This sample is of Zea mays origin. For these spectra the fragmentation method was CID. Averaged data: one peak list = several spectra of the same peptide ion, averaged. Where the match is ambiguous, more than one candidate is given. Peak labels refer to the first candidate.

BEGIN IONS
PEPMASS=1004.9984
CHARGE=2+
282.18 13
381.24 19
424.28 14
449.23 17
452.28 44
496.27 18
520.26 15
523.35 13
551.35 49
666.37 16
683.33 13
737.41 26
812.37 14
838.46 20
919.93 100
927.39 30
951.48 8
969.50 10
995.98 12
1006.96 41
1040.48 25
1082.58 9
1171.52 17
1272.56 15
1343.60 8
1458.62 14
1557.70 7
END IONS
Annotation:
* 449.23 = y4
* 520.26 = y5
* 683.33 = y6
* 812.37 = y7
* 927.39 = y8
* 1040.48 = y9
* 1171.52 = y10
* 1272.56 = y11
* 1343.60 = y12
* 1458.62 = y13
* 1557.70 = y14
* 919.93 = y17 2+
* 381.24 = b4
* 452.28 = b5
* 551.35 = b6
* 666.37 = b7
* 737.41 = b8
* 838.46 = b9
* 969.50 = b10
* 1082.58 = b11
* 951.48 = b10-H2O
* 424.28 = a5
* 523.35 = a6
* 995.98 = parent-H2O 2+
* 282.18 = internal PLA
* 496.27 = internal PLAVD
Sequence: GLPLAVDATMIDEYASQSK (confident)
Formula: C87H141N21O31S; Theoretical neutral mass: 2007.9823 Da; Intensity explained: 93%; Bonds covered: 13 of 18; Order not fixed by the main ion series: G1-L2, P3-L4, S16-K19